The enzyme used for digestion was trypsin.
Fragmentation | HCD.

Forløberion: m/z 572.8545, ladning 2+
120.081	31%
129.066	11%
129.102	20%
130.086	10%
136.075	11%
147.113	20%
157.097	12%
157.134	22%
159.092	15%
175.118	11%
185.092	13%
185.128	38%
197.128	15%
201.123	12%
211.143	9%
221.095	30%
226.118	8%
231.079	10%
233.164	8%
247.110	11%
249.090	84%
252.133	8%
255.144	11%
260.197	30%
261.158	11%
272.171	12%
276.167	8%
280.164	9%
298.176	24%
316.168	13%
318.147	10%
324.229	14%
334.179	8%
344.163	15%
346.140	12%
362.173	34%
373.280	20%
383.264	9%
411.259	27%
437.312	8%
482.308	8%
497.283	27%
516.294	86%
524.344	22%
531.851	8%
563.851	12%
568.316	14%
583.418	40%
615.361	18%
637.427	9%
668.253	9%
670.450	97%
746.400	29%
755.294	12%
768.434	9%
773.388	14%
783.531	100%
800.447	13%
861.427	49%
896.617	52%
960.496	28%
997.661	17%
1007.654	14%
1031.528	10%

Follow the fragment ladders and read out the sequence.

The 2+ precursor at m/z 572.8545 corresponds to a neutral mass of 1143.694 Da.

y series (read from the C-terminus; start 19.018, water plus a proton):
y1 147.113: +128.095 = K
y2 260.197: +113.084 = L/I
y3 373.280: +113.083 = L/I
y5 583.418: +210.138 = possibly L/I + P
y6 670.450: +87.032 = S
y7 783.531: +113.081 = L/I
y8 896.617: +113.086 = L/I
y9 997.661: +101.044 = T
Last y ion to whole peptide (MH+): 147.04 = M(+15.99)

Start at 1.007 (a proton) and follow the b series from the N-terminus:
b2 249.090: +248.083 = possibly M(+15.99) + T
b3 362.173: +113.083 = L/I

Combined: M[Oxidation]TLLS<gap 210.138>LLK. These steps give only the mass of each gap. L is written for L/I.

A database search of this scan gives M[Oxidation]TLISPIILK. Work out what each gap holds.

210.138: PI, 210.137 by calculation
Whole peptide: calculated 1143.694 Da, measured 1143.694.

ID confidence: 0.99
Fragment assignments: 129.102: y1-H2O, 130.086: y1-NH3, 147.113: y1, 185.092: b2-CH4SO, 201.123: internal-IS, 211.143: internal-PI, 221.095: a2, 231.079: b2-H2O, 249.090: b2, 260.197: y2, 298.176: b3-CH4SO, 324.229: internal-PII, 334.179: a3, 344.163: b3-H2O, 362.173: b3, 373.280: y3, 383.264: y7-H2O++, 411.259: b4-CH4SO, 437.312: internal-PIIL, 563.851: precursor-H2O++, 583.418: y5, 670.450: y6, 783.531: y7, 896.617: y8, 997.661: y9